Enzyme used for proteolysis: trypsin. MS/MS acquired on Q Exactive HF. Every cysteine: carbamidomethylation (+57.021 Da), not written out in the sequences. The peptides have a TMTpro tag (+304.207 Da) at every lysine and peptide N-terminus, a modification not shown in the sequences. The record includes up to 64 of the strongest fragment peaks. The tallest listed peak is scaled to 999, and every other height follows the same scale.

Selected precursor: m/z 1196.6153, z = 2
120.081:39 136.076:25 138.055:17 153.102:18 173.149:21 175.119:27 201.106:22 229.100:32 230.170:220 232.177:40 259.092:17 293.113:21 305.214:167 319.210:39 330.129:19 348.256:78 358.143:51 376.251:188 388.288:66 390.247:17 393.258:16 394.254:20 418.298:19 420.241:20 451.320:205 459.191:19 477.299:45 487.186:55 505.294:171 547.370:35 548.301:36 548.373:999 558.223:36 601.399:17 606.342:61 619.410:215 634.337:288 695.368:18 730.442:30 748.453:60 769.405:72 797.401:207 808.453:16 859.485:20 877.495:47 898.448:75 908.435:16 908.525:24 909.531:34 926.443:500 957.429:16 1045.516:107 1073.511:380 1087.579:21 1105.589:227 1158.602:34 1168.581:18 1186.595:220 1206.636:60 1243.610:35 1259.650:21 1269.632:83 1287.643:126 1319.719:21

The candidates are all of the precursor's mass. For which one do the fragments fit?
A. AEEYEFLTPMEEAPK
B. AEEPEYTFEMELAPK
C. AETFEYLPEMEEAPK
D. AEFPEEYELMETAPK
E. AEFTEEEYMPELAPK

A, that is, AEEYEFLTPMEEAPK. Totals of matched b and y ions: 16 for A, 6 for B, 10 for C, 5 for D and 5 for E.

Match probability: 0.99
Identified fragments:
y2 548.373
b5 926.443
b6 1073.511
b3 634.337
y7 1105.589
b7 1186.595
y3 619.410
b4 797.401
y1 451.320
b1 376.251
b2 505.294
intact tag 305.214
b8 1287.643
a6 1045.516
b8-H2O 1269.632
a1 348.256
a5 898.448
a4 769.405
a3 606.342
y8 1206.636
y4 748.453
int. PMEE 487.186
int. PME 358.143
y5 877.495
a2 477.299
immonium F 120.081
int. PMEEA 558.223
a7 1158.602
int. PM 229.100
y4-H2O 730.442
immonium Y 136.076
int. PM-CO 201.106
a8 1259.650
y9 1319.719
int. EY 293.113
y7-H2O 1087.579
y5-H2O 859.485
int. TPME 459.191
int. EEA 330.129
b7-H2O 1168.581
y3-H2O 601.399
int. EE 259.092
b5-H2O 908.435